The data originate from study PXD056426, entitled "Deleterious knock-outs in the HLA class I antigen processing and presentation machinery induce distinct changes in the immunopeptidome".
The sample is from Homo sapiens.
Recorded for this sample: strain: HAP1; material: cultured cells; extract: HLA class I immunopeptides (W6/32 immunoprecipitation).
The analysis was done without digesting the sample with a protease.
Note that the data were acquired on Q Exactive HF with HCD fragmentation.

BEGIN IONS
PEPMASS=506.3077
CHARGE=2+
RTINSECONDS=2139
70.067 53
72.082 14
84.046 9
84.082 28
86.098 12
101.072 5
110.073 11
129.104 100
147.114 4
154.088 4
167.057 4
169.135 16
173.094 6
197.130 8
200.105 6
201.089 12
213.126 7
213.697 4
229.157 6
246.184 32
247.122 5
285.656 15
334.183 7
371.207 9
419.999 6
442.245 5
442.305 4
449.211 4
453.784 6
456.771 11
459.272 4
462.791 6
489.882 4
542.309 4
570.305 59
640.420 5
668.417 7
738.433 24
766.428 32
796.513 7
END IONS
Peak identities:
ion	m/z
y2 +KV	246.184
y4 +PV	442.305
b3 +RVD	371.207
b4 +A	442.245
b5 +Q	570.305
b5^2+	285.656
b6^2+ +P	334.183
b7 +V	766.428
y2-NH3	229.157
a5	542.309
a7	738.433
int PV-CO	169.135
int PV	197.130
int AQ	200.105
P immonium	70.067
V immonium	72.082
Q-NH3 immonium	84.046
K-NH3 immonium	84.082
Q immonium	101.072
Interpretation: RVDAQPVKV
How sure: very high, 99%
Also possible: none
Modified residues: none
Elemental formula: C44H78N14O13
Backbone bonds with an ion: 5 of 8
Precursor neutral mass: 1010.601 Da
Residues whose order the peaks leave open: R1-D3, K8-V9